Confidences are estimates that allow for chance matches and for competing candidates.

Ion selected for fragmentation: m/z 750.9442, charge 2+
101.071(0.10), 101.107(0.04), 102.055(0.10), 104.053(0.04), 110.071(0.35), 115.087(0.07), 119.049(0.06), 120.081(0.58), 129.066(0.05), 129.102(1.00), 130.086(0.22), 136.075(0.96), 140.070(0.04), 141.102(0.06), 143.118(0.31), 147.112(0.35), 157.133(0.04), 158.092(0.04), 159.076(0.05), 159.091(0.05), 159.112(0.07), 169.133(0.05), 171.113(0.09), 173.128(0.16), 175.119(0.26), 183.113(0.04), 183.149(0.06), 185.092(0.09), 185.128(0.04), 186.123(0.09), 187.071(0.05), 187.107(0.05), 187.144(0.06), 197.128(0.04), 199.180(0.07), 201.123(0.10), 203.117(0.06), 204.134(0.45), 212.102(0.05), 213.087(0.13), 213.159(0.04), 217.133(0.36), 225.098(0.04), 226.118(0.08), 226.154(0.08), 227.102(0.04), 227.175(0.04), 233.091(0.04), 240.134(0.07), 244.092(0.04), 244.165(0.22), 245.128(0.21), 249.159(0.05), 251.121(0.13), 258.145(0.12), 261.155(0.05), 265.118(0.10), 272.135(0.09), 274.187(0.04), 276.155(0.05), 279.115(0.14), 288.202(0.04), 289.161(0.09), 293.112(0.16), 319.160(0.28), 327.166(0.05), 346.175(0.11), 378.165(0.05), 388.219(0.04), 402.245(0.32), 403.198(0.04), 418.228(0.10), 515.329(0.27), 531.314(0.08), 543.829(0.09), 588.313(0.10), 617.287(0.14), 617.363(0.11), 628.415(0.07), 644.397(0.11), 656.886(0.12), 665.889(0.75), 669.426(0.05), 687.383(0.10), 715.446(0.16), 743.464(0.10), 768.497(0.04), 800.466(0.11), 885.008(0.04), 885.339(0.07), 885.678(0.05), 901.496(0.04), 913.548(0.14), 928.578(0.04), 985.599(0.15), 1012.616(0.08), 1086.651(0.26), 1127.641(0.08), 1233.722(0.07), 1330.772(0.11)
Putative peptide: GIPFTGK(cam)VLLVDGK
Assignment confidence: highly likely, 90%
Chemical formula: C70H117N17O19 | Theoretical neutral mass: 1499.8712 Da | Cleavages seen: 12 of 13 | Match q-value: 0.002 | Species: Bos taurus | Neutral mass: 1499.874 Da
Assigned peaks: 129.102 = y1-H2O | 665.889 = y12++ | 120.081 = immonium F | 204.134 = y2 | 147.112 = y1 | 143.118 = a2 | 319.160 = y3 | 1086.651 = y10 | 130.086 = y1-NH3 | 985.599 = y9 | 656.886 = y12-H2O++ | 617.363 = y11++ | 644.397 = y6 | 346.175 = PFT internal | 1330.772 = y12 | 687.383 = PFTGK(cam)V internal | 418.228 = y4 | 743.464 = y7 | 588.313 = PFTGK(cam) internal | 186.123 = y2-H2O | 171.113 = b2 | 543.829 = y10++ | 531.314 = y5 | 1233.722 = y11 | 187.107 = y2-NH3 | 928.578 = y8 | 101.107 = immonium K | 403.198 = PFTG internal

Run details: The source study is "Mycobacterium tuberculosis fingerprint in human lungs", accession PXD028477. Species in the dataset: Homo sapiens and Mycobacterium tuberculosis H37Rv. Conditions of this sample: material: exhaled breath condensate; extract: total protein, trypsin digest. Peptides were generated by digestion with trypsin. The mass spectrometer used for acquisition was Q Exactive HF-X.